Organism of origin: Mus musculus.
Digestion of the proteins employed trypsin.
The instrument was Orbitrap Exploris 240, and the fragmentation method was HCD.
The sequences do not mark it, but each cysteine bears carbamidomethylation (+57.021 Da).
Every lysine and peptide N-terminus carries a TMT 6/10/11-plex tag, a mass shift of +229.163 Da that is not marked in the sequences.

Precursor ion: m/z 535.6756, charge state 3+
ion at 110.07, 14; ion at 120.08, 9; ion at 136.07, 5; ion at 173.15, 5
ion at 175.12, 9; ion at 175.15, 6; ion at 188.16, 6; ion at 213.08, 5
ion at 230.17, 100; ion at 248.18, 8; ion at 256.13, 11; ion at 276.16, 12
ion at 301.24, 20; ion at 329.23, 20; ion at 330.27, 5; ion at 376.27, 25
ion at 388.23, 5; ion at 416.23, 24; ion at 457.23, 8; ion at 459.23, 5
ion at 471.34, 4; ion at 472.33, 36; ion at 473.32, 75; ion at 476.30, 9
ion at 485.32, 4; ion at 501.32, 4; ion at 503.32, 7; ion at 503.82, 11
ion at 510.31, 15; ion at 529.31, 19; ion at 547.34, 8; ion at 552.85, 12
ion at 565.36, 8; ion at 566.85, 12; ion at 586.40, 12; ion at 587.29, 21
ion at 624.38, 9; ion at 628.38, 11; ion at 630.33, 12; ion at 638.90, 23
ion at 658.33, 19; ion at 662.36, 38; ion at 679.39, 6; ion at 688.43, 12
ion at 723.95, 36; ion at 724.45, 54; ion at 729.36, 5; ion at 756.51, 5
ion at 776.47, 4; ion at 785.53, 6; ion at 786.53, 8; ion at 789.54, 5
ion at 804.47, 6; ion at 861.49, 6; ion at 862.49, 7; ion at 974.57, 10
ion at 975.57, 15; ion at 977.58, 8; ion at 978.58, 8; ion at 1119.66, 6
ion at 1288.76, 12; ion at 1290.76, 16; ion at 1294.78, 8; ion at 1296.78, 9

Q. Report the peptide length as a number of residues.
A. It has 8 residues.

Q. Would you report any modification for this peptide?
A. No, nothing to report.

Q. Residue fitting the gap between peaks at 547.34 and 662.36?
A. A residue mass of 115.03, that of aspartate (D), matches the observed gap of 115.02.

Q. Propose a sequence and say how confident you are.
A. VFADKLPK
Reliability: 0.99

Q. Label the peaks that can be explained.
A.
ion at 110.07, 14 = none; ion at 120.08, 9 = imm F; ion at 136.07, 5 = none; ion at 173.15, 5 = none
ion at 175.12, 9 = none; ion at 175.15, 6 = none; ion at 188.16, 6 = none; ion at 213.08, 5 = none
ion at 230.17, 100 = tag ion; ion at 248.18, 8 = none; ion at 256.13, 11 = none; ion at 276.16, 12 = none
ion at 301.24, 20 = a_1; ion at 329.23, 20 = b_1; ion at 330.27, 5 = none; ion at 376.27, 25 = y_1
ion at 388.23, 5 = none; ion at 416.23, 24 = none; ion at 457.23, 8 = none; ion at 459.23, 5 = none
ion at 471.34, 4 = none; ion at 472.33, 36 = y_4^2+; ion at 473.32, 75 = y_2; ion at 476.30, 9 = b_2
ion at 485.32, 4 = none; ion at 501.32, 4 = none; ion at 503.32, 7 = none; ion at 503.82, 11 = none
ion at 510.31, 15 = b_5^2+; ion at 529.31, 19 = none; ion at 547.34, 8 = b_3; ion at 552.85, 12 = none
ion at 565.36, 8 = y_6^2+; ion at 566.85, 12 = b_6^2+; ion at 586.40, 12 = y_3; ion at 587.29, 21 = none
ion at 624.38, 9 = none; ion at 628.38, 11 = none; ion at 630.33, 12 = none; ion at 638.90, 23 = y_7^2+
ion at 658.33, 19 = none; ion at 662.36, 38 = b_4; ion at 679.39, 6 = none; ion at 688.43, 12 = none
ion at 723.95, 36 = none; ion at 724.45, 54 = none; ion at 729.36, 5 = none; ion at 756.51, 5 = none
ion at 776.47, 4 = none; ion at 785.53, 6 = none; ion at 786.53, 8 = none; ion at 789.54, 5 = none
ion at 804.47, 6 = none; ion at 861.49, 6 = none; ion at 862.49, 7 = none; ion at 974.57, 10 = none
ion at 975.57, 15 = none; ion at 977.58, 8 = none; ion at 978.58, 8 = none; ion at 1119.66, 6 = none
ion at 1288.76, 12 = none; ion at 1290.76, 16 = none; ion at 1294.78, 8 = none; ion at 1296.78, 9 = none

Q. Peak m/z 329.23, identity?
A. That's b_1 at m/z 329.23, in other words the first residue (V), charge 1+.

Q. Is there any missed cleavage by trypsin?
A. The enzyme failed to cut after K5, giving a count of 1.